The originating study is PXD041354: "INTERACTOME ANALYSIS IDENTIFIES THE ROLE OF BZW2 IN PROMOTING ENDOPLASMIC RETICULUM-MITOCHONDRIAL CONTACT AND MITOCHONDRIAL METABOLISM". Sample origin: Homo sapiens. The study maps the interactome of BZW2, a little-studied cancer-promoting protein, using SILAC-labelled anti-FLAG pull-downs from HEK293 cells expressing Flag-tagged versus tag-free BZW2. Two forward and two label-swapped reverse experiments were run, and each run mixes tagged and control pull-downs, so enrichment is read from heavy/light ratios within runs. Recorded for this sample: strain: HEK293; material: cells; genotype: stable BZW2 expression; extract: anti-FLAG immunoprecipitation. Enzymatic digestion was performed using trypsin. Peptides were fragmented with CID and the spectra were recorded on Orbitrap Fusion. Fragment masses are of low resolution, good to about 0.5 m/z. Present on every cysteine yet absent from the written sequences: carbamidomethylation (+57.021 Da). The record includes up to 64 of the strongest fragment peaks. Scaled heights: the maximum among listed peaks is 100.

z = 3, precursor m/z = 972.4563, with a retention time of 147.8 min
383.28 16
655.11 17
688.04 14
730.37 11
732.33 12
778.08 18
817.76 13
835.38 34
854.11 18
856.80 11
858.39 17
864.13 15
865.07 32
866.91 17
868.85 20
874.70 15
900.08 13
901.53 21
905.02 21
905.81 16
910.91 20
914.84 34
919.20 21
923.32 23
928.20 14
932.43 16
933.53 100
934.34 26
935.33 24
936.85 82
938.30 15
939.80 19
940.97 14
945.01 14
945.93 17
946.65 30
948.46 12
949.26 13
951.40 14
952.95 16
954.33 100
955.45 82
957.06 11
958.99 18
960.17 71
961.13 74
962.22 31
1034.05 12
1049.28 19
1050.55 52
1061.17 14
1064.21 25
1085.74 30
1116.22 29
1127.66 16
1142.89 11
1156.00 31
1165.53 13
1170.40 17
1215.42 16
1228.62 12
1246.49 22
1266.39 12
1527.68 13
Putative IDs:
1) SIFSGIGSTAEPVSQSTTSDYQWDVSR(+10) | possible
Observed mass: 2914.347 Da
Fragment assignments: [(933.53, "y16 2+"), (1050.55, "b11"), (835.38, "y14 2+"), (1156.00, "y21 2+"), (1246.49, "b13"), (866.91, "b18-H2O 2+"), (1215.42, "b23 2+"), (1127.66, "y20 2+"), (1165.53, "y9"), (1228.62, "b13-H2O"), (1266.39, "y10")]